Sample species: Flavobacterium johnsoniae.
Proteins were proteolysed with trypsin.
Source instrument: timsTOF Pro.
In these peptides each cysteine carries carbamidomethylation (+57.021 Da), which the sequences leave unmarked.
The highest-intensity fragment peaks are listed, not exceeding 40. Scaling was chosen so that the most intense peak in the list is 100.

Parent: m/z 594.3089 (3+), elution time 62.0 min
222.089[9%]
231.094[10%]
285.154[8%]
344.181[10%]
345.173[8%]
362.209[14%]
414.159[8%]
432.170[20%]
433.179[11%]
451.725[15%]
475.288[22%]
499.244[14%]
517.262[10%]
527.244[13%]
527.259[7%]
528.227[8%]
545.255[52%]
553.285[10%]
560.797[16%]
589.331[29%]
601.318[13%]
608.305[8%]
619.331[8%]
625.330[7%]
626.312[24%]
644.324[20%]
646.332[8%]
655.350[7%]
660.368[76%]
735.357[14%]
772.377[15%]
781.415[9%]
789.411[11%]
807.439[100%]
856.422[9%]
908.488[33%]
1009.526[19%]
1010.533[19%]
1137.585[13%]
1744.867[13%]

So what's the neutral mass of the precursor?
It comes to 1779.905 Da, via (m/z − 1.00728) × 3.

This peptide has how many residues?
The peptide is 16 residues long.

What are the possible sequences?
{"NSTEIVQTTFANIQSK": 0.99}

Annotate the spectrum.
807.439 y7
660.368 y6
545.255 b5
908.488 y8
589.331 y5
626.312 b6-18
475.288 y4
432.170 b4
644.324 b6
1010.533 y9 13C
1009.526 y9
772.377 b7
362.209 y3
527.244 b5-18
1137.585 y10
789.411 y7-18
517.262 a5
344.181 int TEI
856.422 b8-17
781.415 y14-18^2
345.173 y3-17
414.159 b4-18
528.227 b5-17